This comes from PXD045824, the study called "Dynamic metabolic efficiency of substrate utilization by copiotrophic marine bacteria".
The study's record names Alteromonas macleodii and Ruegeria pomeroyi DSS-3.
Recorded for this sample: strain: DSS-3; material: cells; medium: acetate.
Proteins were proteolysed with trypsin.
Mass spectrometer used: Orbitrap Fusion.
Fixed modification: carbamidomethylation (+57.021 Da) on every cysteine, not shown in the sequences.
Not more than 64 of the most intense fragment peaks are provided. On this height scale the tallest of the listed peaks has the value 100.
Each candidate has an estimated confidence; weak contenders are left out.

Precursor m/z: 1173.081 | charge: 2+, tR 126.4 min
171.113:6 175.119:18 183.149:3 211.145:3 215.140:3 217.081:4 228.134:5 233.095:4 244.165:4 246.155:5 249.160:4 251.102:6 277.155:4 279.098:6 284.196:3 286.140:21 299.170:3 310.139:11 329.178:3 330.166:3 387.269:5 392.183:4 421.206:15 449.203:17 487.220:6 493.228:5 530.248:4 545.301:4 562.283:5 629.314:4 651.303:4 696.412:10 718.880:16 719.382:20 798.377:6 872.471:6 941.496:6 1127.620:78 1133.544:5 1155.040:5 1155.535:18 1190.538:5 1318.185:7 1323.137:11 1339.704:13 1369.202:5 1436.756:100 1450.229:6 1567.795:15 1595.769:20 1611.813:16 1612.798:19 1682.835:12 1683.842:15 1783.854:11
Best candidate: GIDYITDMPPDPIMIQGLEAR
Reliability: 99%
Calculated monoisotopic mass: 2344.1443 Da; Matched intensity: 70%; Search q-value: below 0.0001; Protein: histidine kinase (chvG, Q5LVJ0); Taxon: Ruegeria pomeroyi; Neutral mass: 2344.147 Da; Stretches of unproven order: G1-I2, P10-D11, P12-Q16, G17-E19
Fragment assignments:
171.113 6 b2+
175.119 18 y1+
183.149 3 int. PI-CO
211.145 3 int. PI
215.140 3 int. IT
217.081 4 int. TD
228.134 5 unknown
233.095 4 unknown
244.165 4 unknown
246.155 5 y2+
249.160 4 int. YI-CO
251.102 6 int. DY-CO
277.155 4 int. YI
279.098 6 int. DY
284.196 3 unknown
286.140 21 b3+
299.170 3 int. IQG
310.139 11 int. PPD
329.178 3 unknown
330.166 3 int. ITD
387.269 5 unknown
392.183 4 int. IDY
421.206 15 a4+
449.203 17 b4+
487.220 6 unknown
493.228 5 int. DYIT
530.248 4 unknown
545.301 4 y5+
562.283 5 b5+
629.314 4 unknown
651.303 4 unknown
696.412 10 unknown
718.880 16 y13++
719.382 20 y13++ isotope
798.377 6 unknown
872.471 6 unknown
941.496 6 unknown
1127.620 78 y10+
1133.544 5 unknown
1155.040 5 unknown
1155.535 18 unknown
1190.538 5 unknown
1318.185 7 unknown
1323.137 11 unknown
1339.704 13 y12+
1369.202 5 unknown
1436.756 100 y13+
1450.229 6 unknown
1567.795 15 y14+
1595.769 20 unknown
1611.813 16 unknown
1612.798 19 unknown
1682.835 12 y15+
1683.842 15 y15+ isotope
1783.854 11 y16+